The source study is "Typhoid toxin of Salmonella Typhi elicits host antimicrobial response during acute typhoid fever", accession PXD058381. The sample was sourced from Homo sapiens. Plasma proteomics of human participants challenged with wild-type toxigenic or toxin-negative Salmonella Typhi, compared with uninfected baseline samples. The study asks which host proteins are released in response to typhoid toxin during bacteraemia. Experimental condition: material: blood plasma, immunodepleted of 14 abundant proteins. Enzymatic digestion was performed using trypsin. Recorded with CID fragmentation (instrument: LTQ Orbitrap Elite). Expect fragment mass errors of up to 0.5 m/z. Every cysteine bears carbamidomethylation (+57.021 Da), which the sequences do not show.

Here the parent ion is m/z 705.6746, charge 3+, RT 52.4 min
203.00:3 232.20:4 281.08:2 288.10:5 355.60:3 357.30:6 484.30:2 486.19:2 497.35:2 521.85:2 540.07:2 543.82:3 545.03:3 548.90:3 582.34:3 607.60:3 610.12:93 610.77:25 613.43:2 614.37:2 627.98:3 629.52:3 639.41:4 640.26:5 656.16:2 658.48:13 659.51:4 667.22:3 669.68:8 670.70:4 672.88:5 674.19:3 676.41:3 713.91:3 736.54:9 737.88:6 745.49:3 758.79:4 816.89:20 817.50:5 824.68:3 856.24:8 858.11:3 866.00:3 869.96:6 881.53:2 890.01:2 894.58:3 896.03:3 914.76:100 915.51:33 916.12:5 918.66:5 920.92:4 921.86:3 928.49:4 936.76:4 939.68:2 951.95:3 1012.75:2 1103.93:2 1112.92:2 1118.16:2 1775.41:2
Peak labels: y10²⁺ 658.48; y12²⁺ +GV 736.54; y13²⁺ +C 816.89; y14²⁺ +V 866.00; y15²⁺ +P 914.76; b2 +(+27.99)-CV 288.10; b4 +PV 484.30; b11²⁺ 640.26; b12²⁺ +F 713.91; y7-H2O 915.51; a3 357.30; y9²⁺ or y15³⁺ 610.12
Top hit: (+27.99)-CVPVCGVPREPFEEKQR, probability 0.85
Mods: formylation on the N-terminus
Calculated monoisotopic mass: 2114.0037 Da
Error: -0.8 ppm
Bond coverage: 7 of 16
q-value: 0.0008
Protein match: Complement C1s subcomponent (C1S, P09871)
Species: Homo sapiens
Observed mass: 2114.002 Da